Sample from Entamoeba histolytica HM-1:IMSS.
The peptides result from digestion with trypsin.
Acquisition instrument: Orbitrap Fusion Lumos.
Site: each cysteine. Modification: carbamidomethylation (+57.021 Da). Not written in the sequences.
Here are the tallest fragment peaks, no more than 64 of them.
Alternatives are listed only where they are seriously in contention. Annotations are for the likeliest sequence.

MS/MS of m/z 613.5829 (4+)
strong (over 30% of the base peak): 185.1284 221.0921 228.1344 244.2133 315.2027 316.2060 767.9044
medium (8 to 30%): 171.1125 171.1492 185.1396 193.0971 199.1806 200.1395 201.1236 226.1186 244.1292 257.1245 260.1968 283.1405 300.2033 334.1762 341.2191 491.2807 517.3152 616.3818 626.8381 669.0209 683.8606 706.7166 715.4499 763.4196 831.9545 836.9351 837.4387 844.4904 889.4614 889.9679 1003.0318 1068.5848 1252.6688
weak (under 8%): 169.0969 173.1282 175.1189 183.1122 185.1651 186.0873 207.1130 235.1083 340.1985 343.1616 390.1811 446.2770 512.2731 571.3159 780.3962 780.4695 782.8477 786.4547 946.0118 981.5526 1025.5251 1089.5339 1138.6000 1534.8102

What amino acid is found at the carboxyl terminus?
Lysine, i.e. K.

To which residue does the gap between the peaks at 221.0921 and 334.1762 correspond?
gap=113.0841; residue=leucine or isoleucine (L/I); residue mass=113.0841

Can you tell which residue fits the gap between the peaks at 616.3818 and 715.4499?
Spacing 99.0681 -> valine (V), residue mass 99.0684.

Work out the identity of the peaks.
193.0971: a2, 221.0921: b2, 260.1968: y2, 283.1405: internal PAN, 334.1762: b3, 341.2191: internal IIN, 343.1616: internal NLD, 446.2770: y3, 491.2807: y8 2+, 512.2731: y14 3+, 517.3152: y4, 616.3818: y5, 626.8381: y11 2+, 669.0209: y18 3+, 683.8606: y12 2+, 706.7166: y19 3+, 715.4499: y6, 763.4196: y21 3+, 767.9044: y14 2+, 831.9545: y15 2+, 844.4904: y7, 889.4614: y16 2+, 889.9679: y16 2+ isotope, 946.0118: y17 2+, 981.5526: y8, 1003.0318: y18 2+, 1068.5848: y9, 1138.6000: y10-NH3, 1252.6688: y11, 1534.8102: y14

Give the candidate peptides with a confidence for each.
YGIINLDKPANPSSHEVVAWLK [0.99]

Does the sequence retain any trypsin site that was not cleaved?
None.

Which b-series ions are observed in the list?
b2 and b3.

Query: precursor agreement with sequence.
The error is +2.7 ppm relative to the theoretical m/z of 613.5812.

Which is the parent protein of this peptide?
Centromere/microtubule binding protein cbf5, putative (EHI_115300, C4M8E1), residues 57 to 78.